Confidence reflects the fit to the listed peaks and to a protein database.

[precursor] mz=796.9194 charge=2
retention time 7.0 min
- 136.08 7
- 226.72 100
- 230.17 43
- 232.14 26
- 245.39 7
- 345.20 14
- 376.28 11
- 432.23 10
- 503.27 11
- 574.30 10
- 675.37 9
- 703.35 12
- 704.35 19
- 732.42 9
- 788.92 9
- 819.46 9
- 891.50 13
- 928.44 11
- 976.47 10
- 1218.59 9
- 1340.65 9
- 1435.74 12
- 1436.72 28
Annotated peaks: 230.17 (intact tag); 345.20 (b1); 376.28 (y1); 432.23 (b2); 503.27 (b3); 574.30 (b4); 703.35 (b5); 732.42 (y6); 819.46 (y7)
Matches:
#1 (tmt)-DSAAEASGGAGNK(tmt) (90%)
PTMs: a TMT 6/10/11-plex tag on the N-terminus and a TMT 6/10/11-plex tag on K13; Chemical formula: C59[13C]8H111N17[15N]2O25; Calculated monoisotopic mass: 1591.8208 Da; Precursor error: +2.2 ppm; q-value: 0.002

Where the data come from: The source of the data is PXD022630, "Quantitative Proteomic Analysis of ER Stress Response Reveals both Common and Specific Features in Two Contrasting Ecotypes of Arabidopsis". The origin of the sample is Arabidopsis thaliana. Proteolysis: trypsin. Mass spectrometer Q Exactive, fragmentation HCD.